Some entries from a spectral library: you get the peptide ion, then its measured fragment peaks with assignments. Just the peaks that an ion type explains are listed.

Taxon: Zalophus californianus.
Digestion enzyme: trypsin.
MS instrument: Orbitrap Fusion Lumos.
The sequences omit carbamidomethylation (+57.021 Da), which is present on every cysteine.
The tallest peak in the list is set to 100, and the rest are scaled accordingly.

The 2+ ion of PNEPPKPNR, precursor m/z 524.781
175.1199 8 y1
184.1088 10 a2
195.0778 4 b2-NH3
212.1041 61 b2
226.0845 4 int(NE-H2O)
226.1566 8 int(PK)
244.0938 8 int(NE)
272.1372 3 y2-NH3
306.1858 5 y5^2
313.1522 5 a3
323.1374 3 b3-H2O
323.2093 11 int(PPK)
324.1216 7 b3-NH3
341.1474 27 b3
354.7133 31 y6^2
369.1902 9 y3-NH3
386.2165 25 y3
410.2284 4 y7-H2O^2
476.2527 3 y8^2
514.3138 4 y4
516.2709 4 p-NH3^2
611.3656 37 y5
691.3923 13 y6-NH3
708.4182 100 y6
819.4520 5 y7-H2O
837.4587 11 y7
934.4836 3 y8-NH3
951.5032 15 y8
Certainty: confident

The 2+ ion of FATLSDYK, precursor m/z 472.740
120.0807 100 Imm-F
129.1021 15 y1-H2O
130.0866 6 y1-NH3
136.0757 46 Imm-Y
147.1128 13 y1
187.1444 17 int(TL-CO)
191.1181 35 a2
197.1288 4 int(TL-H2O)
201.1235 11 int(LS)
215.1388 7 int(TL)
219.1130 14 b2
302.1466 3 b3-H2O
310.1771 32 y2
417.1985 4 int(TLSD)
425.2049 8 y3
512.2377 17 y4
625.3195 9 y5
726.3689 24 y6
779.3945 4 y7-H2O
797.4045 14 y7
Certainty: confident